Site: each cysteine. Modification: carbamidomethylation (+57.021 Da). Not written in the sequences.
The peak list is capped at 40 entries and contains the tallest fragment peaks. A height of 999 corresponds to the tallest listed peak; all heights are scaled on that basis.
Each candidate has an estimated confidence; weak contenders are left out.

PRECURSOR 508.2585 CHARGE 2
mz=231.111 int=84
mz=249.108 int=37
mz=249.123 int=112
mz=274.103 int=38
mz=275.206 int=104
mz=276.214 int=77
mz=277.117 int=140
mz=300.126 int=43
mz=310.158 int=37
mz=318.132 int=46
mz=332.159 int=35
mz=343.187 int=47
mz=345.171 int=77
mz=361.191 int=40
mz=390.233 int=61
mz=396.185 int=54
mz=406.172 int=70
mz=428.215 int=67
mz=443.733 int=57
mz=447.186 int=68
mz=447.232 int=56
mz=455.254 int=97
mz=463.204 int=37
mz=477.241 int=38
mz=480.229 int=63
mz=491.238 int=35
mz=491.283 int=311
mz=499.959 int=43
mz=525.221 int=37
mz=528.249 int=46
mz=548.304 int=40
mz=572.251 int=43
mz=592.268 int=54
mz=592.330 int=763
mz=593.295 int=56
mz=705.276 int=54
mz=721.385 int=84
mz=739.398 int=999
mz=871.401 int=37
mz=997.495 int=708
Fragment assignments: 275.206 = y2+ +KK, 390.233 = y3+ +D, 491.283 = y4+ +T, 592.330 = y5+ +T, 739.398 = y6+ +F, 443.733 = y7++ +F, 277.117 = b2+ +EF, 721.385 = y6-H2O+, 361.191 = y6-H2O++, 406.172 = b3-H2O+, 249.123 = a2+, 396.185 = a3+
Best candidate: EFFTTDKK
Confidence: 0.99
Chemical formula: C47H70N10O15
Theoretical neutral mass: 1014.5022 Da
Error: +0.2 ppm
Share of listed intensity explained: 57%
Cleavages seen: 6 of 7
Protein: MORN repeat protein (Fjoh_0610, A5FMC4)
Taxon: Flavobacterium johnsoniae
Precursor neutral mass: 1014.502 Da
Cleavage: one end was not made by the enzyme
Order not shown by the fragments: none

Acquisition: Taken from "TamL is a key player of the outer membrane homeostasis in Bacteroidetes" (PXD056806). Biological source: Flavobacterium johnsoniae. Conditions of this sample: medium: CYE medium. The proteins had been digested by trypsin. Measurements were performed with timsTOF Pro as the instrument.